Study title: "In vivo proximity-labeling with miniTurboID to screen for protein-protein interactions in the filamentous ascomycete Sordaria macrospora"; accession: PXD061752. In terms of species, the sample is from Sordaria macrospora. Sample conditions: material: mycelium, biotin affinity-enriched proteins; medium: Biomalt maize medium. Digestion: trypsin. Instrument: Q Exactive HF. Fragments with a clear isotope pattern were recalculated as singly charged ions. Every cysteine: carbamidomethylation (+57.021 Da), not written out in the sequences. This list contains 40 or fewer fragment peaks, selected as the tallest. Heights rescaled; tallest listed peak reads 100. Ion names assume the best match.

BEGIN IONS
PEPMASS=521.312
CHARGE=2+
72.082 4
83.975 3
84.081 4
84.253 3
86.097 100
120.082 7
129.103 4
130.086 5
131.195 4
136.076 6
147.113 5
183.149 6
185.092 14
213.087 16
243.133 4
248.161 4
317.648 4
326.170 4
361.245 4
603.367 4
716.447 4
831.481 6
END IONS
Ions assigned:
  86.097 imm L/I
  213.087 int(PD)
  185.092 int(PD-CO)
  831.481 y7
  183.149 a2
  147.113 y1
  130.086 y1-NH3
  326.170 b3
  248.161 y2
  361.245 y3
  603.367 y5
  716.447 y6
  243.133 int(IE)
  84.081 imm K-NH3
  129.103 y1-H2O
Best candidate: LPDIIELTK [very strong, 99%]
Calculated monoisotopic mass: 1040.6118 Da | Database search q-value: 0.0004 | Taxon: Sordaria macrospora